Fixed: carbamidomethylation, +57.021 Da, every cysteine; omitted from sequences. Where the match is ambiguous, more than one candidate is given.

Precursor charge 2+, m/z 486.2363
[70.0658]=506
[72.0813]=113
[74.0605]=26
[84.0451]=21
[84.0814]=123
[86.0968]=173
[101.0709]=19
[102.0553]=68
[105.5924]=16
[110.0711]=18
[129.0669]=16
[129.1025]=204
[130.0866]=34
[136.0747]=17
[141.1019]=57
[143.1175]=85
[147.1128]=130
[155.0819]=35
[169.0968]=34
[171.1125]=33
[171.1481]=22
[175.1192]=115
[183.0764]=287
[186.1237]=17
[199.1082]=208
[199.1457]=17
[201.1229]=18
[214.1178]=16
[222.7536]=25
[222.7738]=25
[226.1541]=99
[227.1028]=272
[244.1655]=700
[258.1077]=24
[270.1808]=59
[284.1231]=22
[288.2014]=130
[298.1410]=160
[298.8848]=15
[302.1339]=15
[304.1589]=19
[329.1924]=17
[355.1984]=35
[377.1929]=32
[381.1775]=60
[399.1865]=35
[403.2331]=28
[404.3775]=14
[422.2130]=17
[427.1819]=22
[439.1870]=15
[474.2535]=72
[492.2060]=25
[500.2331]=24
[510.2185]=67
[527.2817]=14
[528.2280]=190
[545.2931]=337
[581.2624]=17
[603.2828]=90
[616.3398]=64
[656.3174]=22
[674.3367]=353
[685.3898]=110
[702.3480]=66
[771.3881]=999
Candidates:
  [Acetyl]-SAPEATEPK - 99%
Mods: acetylation on the N-terminus; Chemical formula: C41H66N10O17; Theoretical neutral mass: 970.4607 Da; Bonds covered: 6 of 8; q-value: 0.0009; From protein: RanBD1 domain-containing protein (BJF96_g7418, A0AA44WCZ3); Position in protein: 2-10; Organism: Verticillium dahliae; Neutral mass: 970.458 Da; Residues the ladder does not order: S1-A2, T6-E7
Peak identities: imm. P = 70.0658, imm. T = 74.0605, imm. E-H2O = 84.0451, imm. K-NH3 = 84.0814, a1 = 102.0553, y1-H2O = 129.1025, y1-NH3 = 130.0866, internal AP-CO = 141.1019, y1 = 147.1128, internal AP = 169.0968, b2-H2O = 183.0764, internal PE-CO = 199.1082, y2-H2O = 226.1541, internal PE = 227.1028, y2 = 244.1655, internal EAT-H2O = 284.1231, b3 = 298.1410, internal EAT = 302.1339, y3-H2O = 355.1984, y7-H2O(2+) = 377.1929, a4 = 399.1865, b4 = 427.1819, y4 = 474.2535, y5-H2O = 527.2817, internal PEATE = 528.2280, y5 = 545.2931, b6-H2O = 581.2624, y6 = 674.3367, y7 = 771.3881

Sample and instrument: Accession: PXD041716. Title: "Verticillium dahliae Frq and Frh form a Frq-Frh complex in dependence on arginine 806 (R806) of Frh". The sample derives from Verticillium dahliae JR2. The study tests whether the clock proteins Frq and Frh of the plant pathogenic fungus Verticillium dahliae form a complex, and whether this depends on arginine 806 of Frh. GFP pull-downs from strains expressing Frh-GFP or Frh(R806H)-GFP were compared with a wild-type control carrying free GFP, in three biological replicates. Sample details: strain: JR2; material: mycelium; medium: simulated xylem medium; time: 2 days; extract: GFP pull-down eluate. Proteolytic enzyme: trypsin. The spectra were recorded on Q Exactive HF. The peak lists were processed by MaxQuant, which moves fragments of known charge to their 1+ m/z.